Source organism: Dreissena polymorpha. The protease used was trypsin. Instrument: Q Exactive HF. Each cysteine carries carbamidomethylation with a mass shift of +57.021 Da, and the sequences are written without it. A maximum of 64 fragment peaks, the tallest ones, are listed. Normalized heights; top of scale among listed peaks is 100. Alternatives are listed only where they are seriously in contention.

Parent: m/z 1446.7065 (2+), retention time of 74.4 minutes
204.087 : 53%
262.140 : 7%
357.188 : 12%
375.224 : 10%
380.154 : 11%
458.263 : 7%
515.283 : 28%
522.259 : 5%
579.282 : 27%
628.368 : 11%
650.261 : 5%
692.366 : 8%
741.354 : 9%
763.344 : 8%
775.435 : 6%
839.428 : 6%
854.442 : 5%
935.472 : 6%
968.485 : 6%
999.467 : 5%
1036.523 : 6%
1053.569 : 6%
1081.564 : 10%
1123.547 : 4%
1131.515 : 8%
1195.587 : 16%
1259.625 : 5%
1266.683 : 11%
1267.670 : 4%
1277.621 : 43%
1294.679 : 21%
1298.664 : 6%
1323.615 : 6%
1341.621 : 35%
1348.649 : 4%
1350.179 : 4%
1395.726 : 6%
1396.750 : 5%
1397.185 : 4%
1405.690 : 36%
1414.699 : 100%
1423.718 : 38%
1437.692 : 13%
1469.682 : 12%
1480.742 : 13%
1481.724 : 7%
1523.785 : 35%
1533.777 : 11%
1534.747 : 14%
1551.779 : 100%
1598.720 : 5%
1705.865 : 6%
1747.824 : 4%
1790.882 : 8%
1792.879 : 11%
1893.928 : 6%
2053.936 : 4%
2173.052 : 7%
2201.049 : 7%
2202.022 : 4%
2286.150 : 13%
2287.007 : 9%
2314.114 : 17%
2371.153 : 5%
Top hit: EARPGTELNLNVEGAPGSTCFIGM(ox)LDK - 90%
Formula: C122H198N34O43S2
Precursor error: +6.6 ppm
Bonds covered: 18 of 26
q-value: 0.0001
Observed mass: 2891.398 Da
Order taken from the database: E1-R3, P4-E7, N11-V12, P16-G17, D26-K27
Matched peaks:
204.087 : 53% "unknown"
262.140 : 7% "y2"
357.188 : 12% "b3"
375.224 : 10% "y3"
380.154 : 11% "unknown"
458.263 : 7% "y4-CH4SO"
515.283 : 28% "y5-CH4SO"
522.259 : 5% "y4"
579.282 : 27% "y5"
628.368 : 11% "y6-CH4SO"
650.261 : 5% "PGSTCF internal"
692.366 : 8% "y6"
741.354 : 9% "b7"
763.344 : 8% "unknown"
775.435 : 6% "y7-CH4SO"
839.428 : 6% "y7"
854.442 : 5% "b8"
935.472 : 6% "y8-CH4SO"
968.485 : 6% "b9"
999.467 : 5% "y8"
1036.523 : 6% "unknown"
1053.569 : 6% "a10"
1081.564 : 10% "b10"
1123.547 : 4% "y10-CH4SO"
1131.515 : 8% "unknown"
1195.587 : 16% "unknown"
1259.625 : 5% "unknown"
1266.683 : 11% "a12"
1267.670 : 4% "unknown"
1277.621 : 43% "y12-CH4SO"
1294.679 : 21% "b12"
1298.664 : 6% "unknown"
1323.615 : 6% "y12-H2O"
1341.621 : 35% "y12"
1348.649 : 4% "unknown"
1350.179 : 4% "unknown"
1395.726 : 6% "a13"
1396.750 : 5% "unknown"
1397.185 : 4% "unknown"
1405.690 : 36% "unknown"
1414.699 : 100% "p-CH4SO(2+)"
1423.718 : 38% "b13"
1437.692 : 13% "p-H2O(2+)"
1469.682 : 12% "y14"
1480.742 : 13% "b14"
1481.724 : 7% "unknown"
1523.785 : 35% "a15"
1533.777 : 11% "b15-H2O"
1534.747 : 14% "b15-NH3"
1551.779 : 100% "b15"
1598.720 : 5% "y15"
1705.865 : 6% "b17"
1747.824 : 4% "y17-CH4SO"
1790.882 : 8% "unknown"
1792.879 : 11% "b18"
1893.928 : 6% "b19"
2053.936 : 4% "unknown"
2173.052 : 7% "unknown"
2201.049 : 7% "b21"
2202.022 : 4% "unknown"
2286.150 : 13% "unknown"
2287.007 : 9% "unknown"
2314.114 : 17% "b22"
2371.153 : 5% "b23"